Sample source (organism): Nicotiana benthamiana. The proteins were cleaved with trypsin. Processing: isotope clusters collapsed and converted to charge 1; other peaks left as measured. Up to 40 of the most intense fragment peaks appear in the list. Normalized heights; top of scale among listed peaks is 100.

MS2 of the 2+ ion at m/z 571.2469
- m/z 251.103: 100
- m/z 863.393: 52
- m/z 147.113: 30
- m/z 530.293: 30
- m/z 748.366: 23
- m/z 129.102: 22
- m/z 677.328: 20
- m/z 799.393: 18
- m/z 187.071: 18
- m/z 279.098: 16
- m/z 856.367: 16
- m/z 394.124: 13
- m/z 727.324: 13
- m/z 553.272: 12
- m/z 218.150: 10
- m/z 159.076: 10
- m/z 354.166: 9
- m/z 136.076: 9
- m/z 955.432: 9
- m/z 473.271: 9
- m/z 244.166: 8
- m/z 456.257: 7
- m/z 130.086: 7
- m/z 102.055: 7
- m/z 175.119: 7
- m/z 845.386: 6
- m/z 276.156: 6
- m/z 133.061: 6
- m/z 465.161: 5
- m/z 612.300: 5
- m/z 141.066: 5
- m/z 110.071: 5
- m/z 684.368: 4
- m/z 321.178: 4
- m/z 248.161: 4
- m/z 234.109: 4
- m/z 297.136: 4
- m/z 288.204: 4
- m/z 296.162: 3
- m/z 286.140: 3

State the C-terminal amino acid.
The residue is lysine (K).

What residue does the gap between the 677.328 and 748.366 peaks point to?
The separation is 71.038, consistent with alanine (A) at residue mass 71.037.

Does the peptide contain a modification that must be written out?
Yes, it bears oxidation on M5.

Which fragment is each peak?
y1-H2O+ = 129.102 | y1-NH3+ = 130.086 | immonium Y = 136.076 | y1+ = 147.113 | int. DA-CO = 159.076 | int. DA = 187.071 | y2+ = 248.161 | a2+ = 251.103 | b2+ = 279.098 | b3+ = 394.124 | b4+ = 465.161 | y4+ = 473.271 | y5+ = 530.293 | y6+ = 677.328 | y7-CH4SO+ = 684.368 | y7+ = 748.366 | y8-CH4SO+ = 799.393 | y8-H2O+ = 845.386 | y8+ = 863.393

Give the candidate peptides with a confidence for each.
1) DYDAM(+15.99)GPQTK | confident, 99%

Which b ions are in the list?
b2, b3 and b4.

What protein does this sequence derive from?
RuvB-like helicase (LOC104234105, A0A1U7XG37, Nicotiana sylvestris), residues 211 to 220 (other genes whose proteins hold it: 1).

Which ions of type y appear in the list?
y1, y2, y4, y5, y6, y7 and y8.

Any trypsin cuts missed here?
There are none.